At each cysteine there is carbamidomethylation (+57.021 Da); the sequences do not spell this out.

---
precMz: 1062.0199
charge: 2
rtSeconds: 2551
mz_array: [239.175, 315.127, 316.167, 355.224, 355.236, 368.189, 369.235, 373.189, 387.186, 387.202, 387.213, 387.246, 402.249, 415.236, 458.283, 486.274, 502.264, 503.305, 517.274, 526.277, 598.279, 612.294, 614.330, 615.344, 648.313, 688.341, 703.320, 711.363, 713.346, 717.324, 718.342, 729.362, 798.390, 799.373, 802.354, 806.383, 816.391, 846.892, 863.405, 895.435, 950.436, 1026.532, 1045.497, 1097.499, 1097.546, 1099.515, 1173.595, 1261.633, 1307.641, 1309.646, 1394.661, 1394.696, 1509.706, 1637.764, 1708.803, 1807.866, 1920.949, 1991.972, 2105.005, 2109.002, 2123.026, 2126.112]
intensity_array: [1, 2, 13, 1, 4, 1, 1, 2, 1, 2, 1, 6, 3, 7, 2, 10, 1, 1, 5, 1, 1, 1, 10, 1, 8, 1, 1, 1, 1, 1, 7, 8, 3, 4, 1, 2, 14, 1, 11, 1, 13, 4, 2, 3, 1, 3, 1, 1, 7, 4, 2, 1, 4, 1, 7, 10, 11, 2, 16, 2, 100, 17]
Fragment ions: {"402.249": "y3 +NIR", "517.274": "y4 +D", "648.313": "y5 +M", "806.383": "y7 +SA", "863.405": "y8 +G", "950.436": "y9 +S", "1097.499": "y10 +F", "1307.641": "y12 +PL", "1394.661": "y13 +S", "1509.706": "y14 +D", "1637.764": "y15 +Q", "1708.803": "y16 +A", "1807.866": "y17 +V", "1920.949": "y18 +L", "1991.972": "y19 +A", "316.167": "b3 +MAL", "415.236": "b4 +V", "486.274": "b5 +A", "614.330": "b6 +Q", "729.362": "b7 +D", "816.391": "b8 +S", "1026.532": "b10 +PL", "1173.595": "b11 +F", "798.390": "b8-18", "799.373": "b8-17", "895.435": "b9-18", "387.246": "a4", "458.283": "a5", "2123.026": "precursor", "315.127": "int AQD", "355.236": "int ALVA", "502.264": "int PLFSG"}
Suggested sequence: MALVAQDSPLFSGSAMDNIR, probability 0.99
Modified residues: none
Formula: C90H147N25O30S2
Error: +3.1 ppm
Bonds covered: 15 of 19
Protein: Multidrug/protein/lipid ABC transporter family, ATP-binding and permease protein (CCNA_03383, A0A0H3CD50)
Residues the ladder does not order: P9-L10, S14-A15, N18-R20

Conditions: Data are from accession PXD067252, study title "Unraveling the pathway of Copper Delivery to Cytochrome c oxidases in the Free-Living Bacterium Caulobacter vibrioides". Sample origin: Caulobacter vibrioides NA1000. Recorded for this sample: strain: NA1000; material: whole cells. Digestion of the proteins employed trypsin. Measurements were performed with timsTOF Pro as the instrument.